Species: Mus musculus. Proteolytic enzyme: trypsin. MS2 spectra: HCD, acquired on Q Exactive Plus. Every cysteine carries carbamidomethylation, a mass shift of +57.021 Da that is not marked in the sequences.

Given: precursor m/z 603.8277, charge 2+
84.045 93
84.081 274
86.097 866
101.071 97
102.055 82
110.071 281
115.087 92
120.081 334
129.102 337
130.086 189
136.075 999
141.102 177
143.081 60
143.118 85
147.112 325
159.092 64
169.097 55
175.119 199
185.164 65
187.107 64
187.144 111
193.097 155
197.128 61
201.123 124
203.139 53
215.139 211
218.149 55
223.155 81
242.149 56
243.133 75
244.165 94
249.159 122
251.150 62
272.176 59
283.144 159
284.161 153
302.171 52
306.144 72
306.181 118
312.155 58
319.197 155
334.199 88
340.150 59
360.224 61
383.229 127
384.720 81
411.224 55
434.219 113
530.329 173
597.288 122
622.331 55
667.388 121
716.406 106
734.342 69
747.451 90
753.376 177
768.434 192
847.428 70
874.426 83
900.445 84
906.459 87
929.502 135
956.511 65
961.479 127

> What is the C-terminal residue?
The residue is lysine (K).

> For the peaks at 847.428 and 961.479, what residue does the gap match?
For a gap of 114.051, the match is asparagine (N), with residue mass 114.043.

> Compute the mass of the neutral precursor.
1205.641 Da = 2 × (m/z − 1.00728).

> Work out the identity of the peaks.
147.11 (y1+); 360.22 (y3+); 530.33 (y5+); 667.39 (y6+); 334.20 (y6++); 768.43 (y7+); 384.72 (y7++); 340.15 (b3+); 734.34 (b7+); 847.43 (b8+); 961.48 (b9+); 129.10 (y1-H2O+); 130.09 (y1-NH3+); 84.05 (a1+); 312.16 (a3+); 84.08 (imm(K-NH3)); 86.10 (imm(L/I)); 101.07 (imm(Q)); 110.07 (imm(H))

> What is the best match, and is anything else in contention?
* [-17.0265]-QDLVTHGINVK - confident, 99%

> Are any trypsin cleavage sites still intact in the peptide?
None present.